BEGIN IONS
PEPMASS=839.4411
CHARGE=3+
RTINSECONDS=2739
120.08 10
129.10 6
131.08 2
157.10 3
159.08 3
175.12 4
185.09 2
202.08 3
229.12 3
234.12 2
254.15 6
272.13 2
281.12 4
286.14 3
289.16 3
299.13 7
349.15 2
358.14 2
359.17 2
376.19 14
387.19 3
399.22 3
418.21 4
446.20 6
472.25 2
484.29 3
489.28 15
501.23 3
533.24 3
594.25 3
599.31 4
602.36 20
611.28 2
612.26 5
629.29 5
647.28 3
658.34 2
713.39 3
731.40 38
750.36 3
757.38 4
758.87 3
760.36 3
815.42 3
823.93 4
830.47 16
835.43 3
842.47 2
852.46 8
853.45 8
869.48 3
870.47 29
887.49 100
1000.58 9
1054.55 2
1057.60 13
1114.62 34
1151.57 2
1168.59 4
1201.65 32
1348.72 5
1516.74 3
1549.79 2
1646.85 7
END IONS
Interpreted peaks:
m/z 175.12: y1
m/z 289.16: y2
m/z 376.19: y3
m/z 489.28: y4
m/z 602.36: y5
m/z 731.40: y6
m/z 830.47: y7
m/z 887.49: y8
m/z 1000.58: y9
m/z 1057.60: y10
m/z 1114.62: y11
m/z 1201.65: y12
m/z 1348.72: y13
m/z 1549.79: y15
m/z 1646.85: y16
m/z 823.93: y16^2
m/z 159.08: b2
m/z 387.19: b4
m/z 501.23: b5
m/z 629.29: b6
m/z 757.38: b7
m/z 870.47: b8
m/z 1054.55: b10
m/z 1168.59: b11
m/z 658.34: b12^2
m/z 1516.74: b15
m/z 758.87: b15^2
m/z 815.42: b16^2
m/z 272.13: y2-NH3
m/z 359.17: y3-NH3
m/z 472.25: y4-NH3
m/z 713.39: y6-H2O
m/z 869.48: y8-H2O
m/z 254.15: b3-H2O
m/z 611.28: b6-H2O
m/z 612.26: b6-NH3
m/z 852.46: b8-H2O
m/z 853.45: b8-NH3
m/z 1151.57: b11-NH3
m/z 750.36: b15-NH3^2
m/z 131.08: a2
m/z 842.47: a8
m/z 129.10: GV-CO internal
m/z 157.10: GV internal
m/z 185.09: PS internal
m/z 202.08: SN internal
m/z 229.12: LD internal
m/z 281.12: PSN-H2O internal
m/z 286.14: GVE internal
m/z 299.13: PSN internal
m/z 349.15: SNF internal
m/z 358.14: DNQ internal
m/z 399.22: IGVE internal
m/z 446.20: PSNF internal
m/z 484.29: NQKL internal
m/z 533.24: PSNFS internal
m/z 120.08: imm F
Proposed sequence: GTLDNQKLPSNFSGGIGVEILSNR
How sure: firm
Not ruled out: none in contention
Mods: none; Monoisotopic mass: 2515.3031 Da; Error: -0.6 ppm; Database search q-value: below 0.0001; Measured neutral mass: 2515.301 Da; Residues the ladder does not order: G1-T2, L3-D4

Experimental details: Taxonomy: Prevotella intermedia ATCC 25611 = DSM 20706. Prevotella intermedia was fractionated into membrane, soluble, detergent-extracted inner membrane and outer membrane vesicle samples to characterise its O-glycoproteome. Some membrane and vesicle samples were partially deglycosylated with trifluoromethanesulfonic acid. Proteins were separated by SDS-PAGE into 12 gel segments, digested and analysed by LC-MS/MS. Sample conditions: strain: ATCC 25611. For digestion, trypsin was used. MS/MS acquired on Orbitrap Fusion Lumos.